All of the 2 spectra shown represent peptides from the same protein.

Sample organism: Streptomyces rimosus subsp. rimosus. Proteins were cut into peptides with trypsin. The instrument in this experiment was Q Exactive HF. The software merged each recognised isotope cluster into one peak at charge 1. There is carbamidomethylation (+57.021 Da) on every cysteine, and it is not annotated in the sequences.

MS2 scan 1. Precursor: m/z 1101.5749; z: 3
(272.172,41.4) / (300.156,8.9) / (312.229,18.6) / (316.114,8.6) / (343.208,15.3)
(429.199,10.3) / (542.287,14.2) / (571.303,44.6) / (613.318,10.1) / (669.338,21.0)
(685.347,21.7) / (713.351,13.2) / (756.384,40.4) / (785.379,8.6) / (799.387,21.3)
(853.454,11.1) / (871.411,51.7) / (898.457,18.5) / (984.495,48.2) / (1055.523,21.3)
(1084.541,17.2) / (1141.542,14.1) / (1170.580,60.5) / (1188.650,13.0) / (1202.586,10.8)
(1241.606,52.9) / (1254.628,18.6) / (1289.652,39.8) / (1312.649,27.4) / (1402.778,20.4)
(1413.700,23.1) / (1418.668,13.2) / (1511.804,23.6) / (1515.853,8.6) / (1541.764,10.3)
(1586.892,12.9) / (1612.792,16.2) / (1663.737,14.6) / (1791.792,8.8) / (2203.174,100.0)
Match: EADLLADAVQDLPLLLAQTAAWLDANPMAPR (0.98)
Fragment ions: y2 (272.17), int. ADL (300.16), b3 (316.11), y3 (343.21), b4 (429.20), b5 (542.29), y5 (571.30), b6 (613.32), y6 (685.35), y7 (756.38), b8 (799.39), y8 (871.41), b9 (898.46), y9 (984.50), b11 (1141.54), y10 (1170.58), y11 (1241.61), b12 (1254.63), y12 (1312.65), y13 (1413.70), y14 (1541.76), y15 (1612.79)

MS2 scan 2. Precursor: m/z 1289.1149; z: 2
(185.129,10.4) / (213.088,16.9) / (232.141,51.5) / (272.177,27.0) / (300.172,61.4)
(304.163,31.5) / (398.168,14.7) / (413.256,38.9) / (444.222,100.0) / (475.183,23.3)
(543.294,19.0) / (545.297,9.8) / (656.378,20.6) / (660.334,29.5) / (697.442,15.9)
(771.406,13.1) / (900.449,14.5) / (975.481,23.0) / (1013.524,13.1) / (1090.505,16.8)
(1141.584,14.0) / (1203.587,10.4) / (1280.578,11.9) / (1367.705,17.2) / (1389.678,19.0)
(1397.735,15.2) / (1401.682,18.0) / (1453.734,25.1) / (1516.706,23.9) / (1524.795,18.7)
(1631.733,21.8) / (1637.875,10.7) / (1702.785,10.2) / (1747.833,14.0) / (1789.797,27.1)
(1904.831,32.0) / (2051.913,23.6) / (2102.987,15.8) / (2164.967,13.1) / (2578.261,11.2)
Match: WLLIFDSADDMEQIEDLVPDGR (0.99)
Fragment ions: int. PD (213.09), y2 (232.14), a2 (272.18), b2 (300.17), b3 (413.26), y4 (444.22), y5 (543.29), y6 (656.38), y7 (771.41), y8 (900.45), y9 (1013.52), y10 (1141.58), y12 (1401.68), y13 (1516.71), y14 (1631.73), y15 (1702.79), y16 (1789.80), y17 (1904.83), y18 (2051.91), y19 (2164.97)

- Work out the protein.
  NB-ARC domain protein (SRIMR7_12925, A0ABY3YYC4).

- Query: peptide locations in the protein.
  WLLIFDSADDMEQIEDLVPDGR (282-303), EADLLADAVQDLPLLLAQTAAWLDANPMAPR (349-379).

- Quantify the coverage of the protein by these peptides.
  53 of its 1001 residues (5%).